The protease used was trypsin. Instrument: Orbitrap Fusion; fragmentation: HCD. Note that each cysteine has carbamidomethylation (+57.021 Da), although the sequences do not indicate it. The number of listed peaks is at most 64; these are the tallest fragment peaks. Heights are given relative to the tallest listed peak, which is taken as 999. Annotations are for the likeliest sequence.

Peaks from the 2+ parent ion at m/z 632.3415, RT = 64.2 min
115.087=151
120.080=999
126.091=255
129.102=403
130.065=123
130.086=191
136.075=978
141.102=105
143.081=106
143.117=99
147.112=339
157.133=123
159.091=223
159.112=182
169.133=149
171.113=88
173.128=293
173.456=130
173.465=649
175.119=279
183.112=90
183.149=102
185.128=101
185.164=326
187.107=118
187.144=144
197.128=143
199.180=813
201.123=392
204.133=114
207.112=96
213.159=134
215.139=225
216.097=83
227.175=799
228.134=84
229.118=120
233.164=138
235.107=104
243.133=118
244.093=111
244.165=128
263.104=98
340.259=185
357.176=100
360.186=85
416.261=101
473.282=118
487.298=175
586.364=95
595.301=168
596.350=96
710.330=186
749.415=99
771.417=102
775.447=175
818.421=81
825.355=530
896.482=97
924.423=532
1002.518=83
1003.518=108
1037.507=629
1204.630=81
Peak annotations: 175.119 -> y1 +R, 595.301 -> y5, 710.330 -> y6 +D, 825.355 -> y7 +D, 924.423 -> y8 +V, 1037.507 -> y9 +L, 227.175 -> b2 +IL, 340.259 -> b3 +L, 199.180 -> a2, 120.080 -> imm(F)
Sequence: ILLVDDAAFMR [50%] / ILIVDDAAFMR [50%]